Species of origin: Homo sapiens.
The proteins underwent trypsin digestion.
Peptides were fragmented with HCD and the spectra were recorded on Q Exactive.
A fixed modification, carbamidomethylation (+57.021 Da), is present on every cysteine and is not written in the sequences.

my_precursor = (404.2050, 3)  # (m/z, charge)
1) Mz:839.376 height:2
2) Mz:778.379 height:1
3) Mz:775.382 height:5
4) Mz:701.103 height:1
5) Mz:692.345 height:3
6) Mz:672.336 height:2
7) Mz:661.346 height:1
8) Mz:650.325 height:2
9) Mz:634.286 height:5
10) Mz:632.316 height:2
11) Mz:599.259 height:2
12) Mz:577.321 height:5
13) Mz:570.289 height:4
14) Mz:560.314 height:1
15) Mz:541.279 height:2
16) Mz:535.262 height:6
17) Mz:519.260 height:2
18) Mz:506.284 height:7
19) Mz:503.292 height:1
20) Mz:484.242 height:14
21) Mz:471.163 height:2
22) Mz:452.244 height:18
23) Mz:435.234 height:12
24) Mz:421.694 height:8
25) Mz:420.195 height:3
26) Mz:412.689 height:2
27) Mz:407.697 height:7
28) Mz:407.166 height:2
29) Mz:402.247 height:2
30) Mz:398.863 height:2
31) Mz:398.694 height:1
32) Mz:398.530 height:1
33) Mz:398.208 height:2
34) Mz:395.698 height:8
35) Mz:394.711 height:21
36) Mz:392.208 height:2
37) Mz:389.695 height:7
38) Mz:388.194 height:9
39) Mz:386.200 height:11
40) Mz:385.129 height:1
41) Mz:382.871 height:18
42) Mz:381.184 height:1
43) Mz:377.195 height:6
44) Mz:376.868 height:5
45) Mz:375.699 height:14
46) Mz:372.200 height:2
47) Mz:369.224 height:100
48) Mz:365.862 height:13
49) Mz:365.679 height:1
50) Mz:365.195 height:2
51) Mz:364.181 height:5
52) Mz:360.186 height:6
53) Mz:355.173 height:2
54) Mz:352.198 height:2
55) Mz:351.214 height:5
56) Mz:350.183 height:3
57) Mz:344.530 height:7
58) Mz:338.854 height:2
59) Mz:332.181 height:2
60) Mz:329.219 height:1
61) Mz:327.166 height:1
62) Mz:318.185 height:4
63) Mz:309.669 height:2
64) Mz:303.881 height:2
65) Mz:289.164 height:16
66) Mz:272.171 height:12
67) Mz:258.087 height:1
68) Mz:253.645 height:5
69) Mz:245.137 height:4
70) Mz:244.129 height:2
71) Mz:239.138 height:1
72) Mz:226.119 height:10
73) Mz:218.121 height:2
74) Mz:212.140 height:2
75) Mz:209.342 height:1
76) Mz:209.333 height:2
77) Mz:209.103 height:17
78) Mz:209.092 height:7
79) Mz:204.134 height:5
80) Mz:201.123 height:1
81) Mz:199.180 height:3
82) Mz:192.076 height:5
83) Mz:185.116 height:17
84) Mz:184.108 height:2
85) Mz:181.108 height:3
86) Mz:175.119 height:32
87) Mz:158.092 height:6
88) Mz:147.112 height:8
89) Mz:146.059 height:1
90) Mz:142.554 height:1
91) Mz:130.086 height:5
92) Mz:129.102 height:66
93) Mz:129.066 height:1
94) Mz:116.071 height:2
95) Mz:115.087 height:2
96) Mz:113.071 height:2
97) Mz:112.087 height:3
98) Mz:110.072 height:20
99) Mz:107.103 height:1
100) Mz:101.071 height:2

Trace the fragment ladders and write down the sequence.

Precursor record: m/z 404.2050 | charge 3+ | neutral mass 1209.593 Da.

y ions in order from the C-terminus, measured from water plus a proton (19.018):
y1 175.119: +156.101 = R
y2 272.171: +97.052 = P
y3 369.224: +97.053 = P
y4 506.284: +137.060 = H
y5 577.321: +71.037 = A
y6 692.345: +115.024 = D
y7 839.376: +147.031 = M(+15.99)
MH+ minus the last y ion: 371.22 = residues not identified by this step

b-ion series, N-terminus onward, starting at 1.007 (a proton):
b2 244.129: +243.122 = tentatively D + K, or R + S, order unknown
b4 519.260: +275.131 = tentatively F + Q, or K + M(+15.99), order unknown
b5 634.286: +115.026 = D

The complement of y 839.376 lies 128.10 from b 244.129: K

Partial sequence: {243.122}KM[Oxidation]DAHPPR.

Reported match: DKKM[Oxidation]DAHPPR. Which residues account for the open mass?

The gap of 243.122 is DK, calculated 243.122.
Total: 1209.592 Da calculated, 1209.593 Da from the precursor.

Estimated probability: 98%
Interpreted peaks:
110.072 → H immonium
112.087 → R-NH3 immonium
158.092 → y1-NH3+
175.119 → y1+
181.108 → int(AH-CO)
185.116 → y3++
209.103 → int(AH)
226.119 → b2-H2O+
244.129 → b2+
253.645 → y4++
272.171 → y2+
289.164 → y5++
351.214 → y3-H2O+
352.198 → y3-NH3+
365.862 → y9+++
369.224 → y3+
382.871 → precursor-CH4SO+++
388.194 → y7-CH4SO++
398.530 → precursor-NH3+++
412.689 → b7-H2O++
420.195 → y7++
421.694 → b7++
452.244 → y8-CH4SO++
471.163 → int(M[Oxidation]DAH)
484.242 → y8++
506.284 → y4+
519.260 → b4+
570.289 → b5-CH4SO+
577.321 → y5+
634.286 → b5+
692.345 → y6+
775.382 → y7-CH4SO+
778.379 → b7-CH4SO+
839.376 → y7+